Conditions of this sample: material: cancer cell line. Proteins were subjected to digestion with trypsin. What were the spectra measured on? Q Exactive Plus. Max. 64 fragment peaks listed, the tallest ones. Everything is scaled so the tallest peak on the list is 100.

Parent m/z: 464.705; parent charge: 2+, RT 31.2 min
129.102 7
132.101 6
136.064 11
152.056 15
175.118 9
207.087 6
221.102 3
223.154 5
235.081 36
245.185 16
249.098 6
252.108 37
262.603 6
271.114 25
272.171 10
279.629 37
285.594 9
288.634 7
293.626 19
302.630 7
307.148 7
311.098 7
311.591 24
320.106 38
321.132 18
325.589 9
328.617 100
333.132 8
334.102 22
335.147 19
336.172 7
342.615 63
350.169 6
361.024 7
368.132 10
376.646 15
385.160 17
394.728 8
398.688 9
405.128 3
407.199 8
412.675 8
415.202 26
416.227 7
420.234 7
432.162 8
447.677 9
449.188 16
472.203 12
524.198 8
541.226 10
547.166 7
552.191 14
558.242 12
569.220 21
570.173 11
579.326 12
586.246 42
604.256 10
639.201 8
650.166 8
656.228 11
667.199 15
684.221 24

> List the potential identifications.
1. NHS(ph)QHIL, probability 99%

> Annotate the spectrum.
132.10 (y1), 235.08 (b2-NH3), 245.19 (y2), 252.11 (b2), 293.63 (b5-H3PO4(2+)), 321.13 (b3-H3PO4), 334.10 (b5-NH3(2+)), 342.62 (b5(2+)), 350.17 (b6-H3PO4(2+)), 449.19 (b4-H3PO4), 547.17 (b4), 579.33 (y5-H3PO4), 586.25 (b5-H3PO4), 656.23 (a5), 667.20 (b5-NH3), 684.22 (b5)

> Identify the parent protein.
Rho GTPase-activating protein 15 (ARHGAP15, Q53QZ3), residues 62 to 68.

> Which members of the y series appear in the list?
y1 and y2.

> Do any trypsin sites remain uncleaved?
None were missed.